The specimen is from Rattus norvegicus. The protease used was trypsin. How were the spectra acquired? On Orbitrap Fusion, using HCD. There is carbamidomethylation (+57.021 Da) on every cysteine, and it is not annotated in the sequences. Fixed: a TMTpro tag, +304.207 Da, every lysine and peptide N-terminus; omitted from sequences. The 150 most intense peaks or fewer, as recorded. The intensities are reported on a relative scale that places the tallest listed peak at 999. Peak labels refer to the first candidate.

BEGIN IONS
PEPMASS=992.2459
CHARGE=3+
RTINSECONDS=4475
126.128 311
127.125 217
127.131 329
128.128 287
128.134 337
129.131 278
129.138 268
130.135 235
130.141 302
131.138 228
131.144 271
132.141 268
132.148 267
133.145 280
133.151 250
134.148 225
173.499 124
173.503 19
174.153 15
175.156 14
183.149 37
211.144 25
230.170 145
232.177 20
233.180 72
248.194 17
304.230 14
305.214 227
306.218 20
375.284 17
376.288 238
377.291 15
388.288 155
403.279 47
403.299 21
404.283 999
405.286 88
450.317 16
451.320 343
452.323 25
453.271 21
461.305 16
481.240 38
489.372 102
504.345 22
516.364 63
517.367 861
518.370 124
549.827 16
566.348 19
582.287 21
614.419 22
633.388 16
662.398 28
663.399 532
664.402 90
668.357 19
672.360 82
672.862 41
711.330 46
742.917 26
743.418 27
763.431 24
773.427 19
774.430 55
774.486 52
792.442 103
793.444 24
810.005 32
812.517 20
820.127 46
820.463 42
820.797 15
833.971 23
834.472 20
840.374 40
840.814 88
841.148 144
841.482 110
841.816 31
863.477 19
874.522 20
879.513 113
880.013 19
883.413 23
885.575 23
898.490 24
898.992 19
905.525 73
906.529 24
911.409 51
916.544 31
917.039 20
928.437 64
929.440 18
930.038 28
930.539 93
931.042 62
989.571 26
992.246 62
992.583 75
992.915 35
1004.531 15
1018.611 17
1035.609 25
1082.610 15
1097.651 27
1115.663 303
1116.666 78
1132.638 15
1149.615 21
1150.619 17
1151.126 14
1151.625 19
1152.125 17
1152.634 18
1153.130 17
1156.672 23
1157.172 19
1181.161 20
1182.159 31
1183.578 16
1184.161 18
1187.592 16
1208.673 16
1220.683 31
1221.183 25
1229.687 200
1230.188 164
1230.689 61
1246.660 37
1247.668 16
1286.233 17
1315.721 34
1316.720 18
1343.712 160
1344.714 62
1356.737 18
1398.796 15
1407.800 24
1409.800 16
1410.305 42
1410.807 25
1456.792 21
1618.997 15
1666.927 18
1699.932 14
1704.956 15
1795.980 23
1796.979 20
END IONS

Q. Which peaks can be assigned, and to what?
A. 451.32 -> y1, 566.35 -> y2, 663.40 -> y3, 792.44 -> y4, 905.53 -> y5, 453.27 -> y5(2+), 1018.61 -> y6, 1115.66 -> y7, 774.49 -> y8(2+), 1619.00 -> y9, 810.01 -> y9(2+), 874.52 -> y10(2+), 989.57 -> y12(2+), 1132.64 -> y15(2+), 1181.16 -> y16(2+), 1229.69 -> y17(2+), 820.13 -> y17(3+), 1286.23 -> y18(2+), 404.28 -> b1, 517.37 -> b2, 614.42 -> b3, 812.52 -> b5, 1356.74 -> b10, 930.54 -> b12(2+), 1035.61 -> b14(2+), 1156.67 -> b16(2+), 774.43 -> y4-18, 1097.65 -> y7-18, 549.83 -> y7-17(2+), 930.04 -> y11-18(2+), 1220.68 -> y17-18(2+), 376.29 -> a1, 489.37 -> a2, 992.25 -> prec(3+), 183.15 -> int IP-28, 211.14 -> int IP, 481.24 -> int PPTGQ, 504.35 -> int AK, 582.29 -> int PPTGQT, 633.39 -> int EAK, 305.21 -> cleaved tag, 126.13 -> tag reporter, 127.13 -> tag reporter, 127.13 -> tag reporter, 128.13 -> tag reporter, 128.13 -> tag reporter, 129.13 -> tag reporter, 129.14 -> tag reporter, 130.14 -> tag reporter, 130.14 -> tag reporter, 131.14 -> tag reporter, 131.14 -> tag reporter, 132.14 -> tag reporter, 132.15 -> tag reporter, 133.15 -> tag reporter, 133.15 -> tag reporter, 134.15 -> tag reporter, 306.22 -> cleaved tag M+1, 377.29 -> a1 M+1, 405.29 -> b1 M+1, 452.32 -> y1 M+1, 518.37 -> b2 M+1, 664.40 -> y3 M+1, 793.44 -> y4 M+1, 820.46 -> y17(3+) M+1, 820.80 -> y17(3+) M+2, 906.53 -> y5 M+1, 931.04 -> b12(2+) M+1, 992.58 -> prec(3+) M+1, 992.92 -> prec(3+) M+2, 1116.67 -> y7 M+1, 1157.17 -> b16(2+) M+1, 1221.18 -> y17-18(2+) M+1, 1230.19 -> y17(2+) M+1, 1230.69 -> y17(2+) M+2

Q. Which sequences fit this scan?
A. VIPPTGQTEEAKPILEPDK
P(correct): 99%